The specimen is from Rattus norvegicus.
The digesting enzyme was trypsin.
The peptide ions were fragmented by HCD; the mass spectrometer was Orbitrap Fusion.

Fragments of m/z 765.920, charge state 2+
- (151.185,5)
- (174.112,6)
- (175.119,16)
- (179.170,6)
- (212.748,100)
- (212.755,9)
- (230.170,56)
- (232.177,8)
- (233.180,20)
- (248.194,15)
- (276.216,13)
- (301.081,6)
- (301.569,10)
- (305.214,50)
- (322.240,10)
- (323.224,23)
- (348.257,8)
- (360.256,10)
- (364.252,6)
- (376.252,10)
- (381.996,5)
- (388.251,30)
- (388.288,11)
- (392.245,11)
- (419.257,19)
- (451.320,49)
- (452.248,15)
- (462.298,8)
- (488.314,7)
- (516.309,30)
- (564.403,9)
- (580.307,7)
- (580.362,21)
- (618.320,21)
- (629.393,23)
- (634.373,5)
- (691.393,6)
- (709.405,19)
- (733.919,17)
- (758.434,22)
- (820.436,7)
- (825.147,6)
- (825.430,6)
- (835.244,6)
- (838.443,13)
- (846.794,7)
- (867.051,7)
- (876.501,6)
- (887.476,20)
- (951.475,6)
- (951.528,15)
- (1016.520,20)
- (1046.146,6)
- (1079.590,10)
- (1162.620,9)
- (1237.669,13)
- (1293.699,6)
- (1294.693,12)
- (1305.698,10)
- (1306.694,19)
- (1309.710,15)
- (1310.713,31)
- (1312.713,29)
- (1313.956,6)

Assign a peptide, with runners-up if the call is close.
(tmtpro)-M(ox)QLEEEK(tmtpro) - confident

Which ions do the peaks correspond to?
305.214,intact tag
451.320,y1
452.248,b1
516.309,b2-CH4SO
580.307,b2
580.362,y2
629.393,b3-CH4SO
691.393,y3-H2O
709.405,y3
733.919,p-CH4SO^2+
758.434,b4-CH4SO
820.436,y4-H2O
838.443,y4
887.476,b5-CH4SO
951.475,b5
951.528,y5
1016.520,b6-CH4SO
1079.590,y6

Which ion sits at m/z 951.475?
That peak, m/z 951.475, is b5: the first 5 residues (MQLEE), charge 1+.

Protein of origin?
Myocardin related transcription factor B (Mrtfb, A0A8I6GJE3), residues 628 to 634.

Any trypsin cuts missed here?
No site was missed.

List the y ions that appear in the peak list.
y1, y2, y3, y4, y5 and y6.